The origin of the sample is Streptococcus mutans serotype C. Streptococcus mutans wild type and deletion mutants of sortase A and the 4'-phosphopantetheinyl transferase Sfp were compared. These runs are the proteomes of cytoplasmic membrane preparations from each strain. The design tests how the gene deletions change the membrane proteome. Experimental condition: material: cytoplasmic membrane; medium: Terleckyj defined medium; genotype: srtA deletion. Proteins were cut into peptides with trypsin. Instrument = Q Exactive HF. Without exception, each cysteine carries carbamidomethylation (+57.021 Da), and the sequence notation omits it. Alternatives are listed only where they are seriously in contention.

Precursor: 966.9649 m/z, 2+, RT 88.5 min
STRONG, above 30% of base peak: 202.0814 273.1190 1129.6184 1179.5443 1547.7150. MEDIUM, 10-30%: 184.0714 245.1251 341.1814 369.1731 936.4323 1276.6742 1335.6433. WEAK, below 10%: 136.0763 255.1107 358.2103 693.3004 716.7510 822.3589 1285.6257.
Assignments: 693.3004: y6 | 822.3589: y7 +E | 1179.5443: y10 +PFL | 1335.6433: y12 +GV | 1547.7150: y14 +PD | 202.0814: b2 +NS | 273.1190: b3 +A | 184.0714: b2-H2O | 255.1107: b3-H2O | 369.1731: b4-NH3 | 245.1251: a3 | 358.2103: internal PFL
Likeliest peptide: NSALPDGVPFLEDQTDSK, 0.90
Calculated mass: 1931.9113 Da; Precursor mass error: +2.1 ppm; Intensity explained: 79%; Bond coverage: 7 of 17; Precursor neutral mass: 1931.915 Da; Stretches of unproven order: N1-S2, P5-D6, G7-V8, P9-L11, D13-K18